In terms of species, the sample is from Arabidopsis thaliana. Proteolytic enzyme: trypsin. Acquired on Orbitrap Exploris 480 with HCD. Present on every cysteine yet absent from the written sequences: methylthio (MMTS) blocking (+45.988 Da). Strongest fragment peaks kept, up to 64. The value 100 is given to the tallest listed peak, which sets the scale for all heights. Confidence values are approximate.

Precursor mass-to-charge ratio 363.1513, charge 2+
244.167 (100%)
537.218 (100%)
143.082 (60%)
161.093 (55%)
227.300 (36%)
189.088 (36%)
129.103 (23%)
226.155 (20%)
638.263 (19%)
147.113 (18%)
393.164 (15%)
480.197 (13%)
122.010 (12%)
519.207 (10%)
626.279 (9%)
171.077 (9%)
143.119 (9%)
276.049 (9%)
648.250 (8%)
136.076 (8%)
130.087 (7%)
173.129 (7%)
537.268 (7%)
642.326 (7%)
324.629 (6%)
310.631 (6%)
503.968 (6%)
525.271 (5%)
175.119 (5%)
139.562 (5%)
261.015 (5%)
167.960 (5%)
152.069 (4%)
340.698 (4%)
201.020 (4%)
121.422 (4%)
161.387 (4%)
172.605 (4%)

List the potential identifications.
STGSCPK
Reliability: confident, 99%
Other contenders: -

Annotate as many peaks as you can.
y1	147.113
y2	244.167
y3	393.164
y4	480.197
y5	537.218
y6	638.263
b2	189.088
y1-18	129.103
y1-17	130.087
y2-18	226.155
y5-18	519.207
y6-18^2	310.631
b2-18	171.077
a2	161.093

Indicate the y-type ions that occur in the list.
y1, y2, y3, y4, y5 and y6.

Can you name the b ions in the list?
b2.